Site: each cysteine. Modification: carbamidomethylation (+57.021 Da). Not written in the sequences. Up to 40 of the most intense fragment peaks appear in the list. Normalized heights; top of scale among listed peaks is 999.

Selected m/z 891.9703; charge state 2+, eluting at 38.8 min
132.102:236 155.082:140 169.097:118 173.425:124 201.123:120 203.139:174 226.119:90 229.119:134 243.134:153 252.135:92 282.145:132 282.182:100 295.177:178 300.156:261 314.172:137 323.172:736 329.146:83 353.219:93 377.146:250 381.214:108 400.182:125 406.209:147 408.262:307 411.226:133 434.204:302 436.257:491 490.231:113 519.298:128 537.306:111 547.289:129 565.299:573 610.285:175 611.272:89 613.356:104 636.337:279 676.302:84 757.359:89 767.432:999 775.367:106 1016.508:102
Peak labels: 132.102 (y1+); 201.123 (a2+); 203.139 (y2+); 226.119 (int. GPA); 229.119 (b2+); 252.135 (int. PGP); 282.145 (b3-H2O+); 282.182 (int. PAI); 300.156 (b3+); 314.172 (y3-H2O+); 323.172 (int. PGPA); 329.146 (int. VND); 377.146 (int. NDF); 381.214 (b4-H2O+); 400.182 (int. AVND); 411.226 (int. PAIE); 436.257 (int. PGPAI); 490.231 (int. NDFL); 565.299 (int. PGPAIE); 610.285 (b6-H2O+); 611.272 (b6-NH3+); 613.356 (y6+); 757.359 (b7-H2O+); 767.432 (y8+); 775.367 (b7+); 1016.508 (b9+)
Possible identities:
  EVAVNDFLQPGPAIEAI, probability 90%
Mods: none | Calculated monoisotopic mass: 1781.9200 Da | Mass error: +3.4 ppm | Cleavages seen: 7 of 16 | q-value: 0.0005 | Residues the ladder does not order: E1-V2, V4-F7, L8-Q9, P10-G11, P12-E15

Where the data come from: The sample was obtained from Arabidopsis thaliana. Proteolysis was carried out with trypsin. Tandem mass spectra were obtained on Q Exactive by means of HCD fragmentation.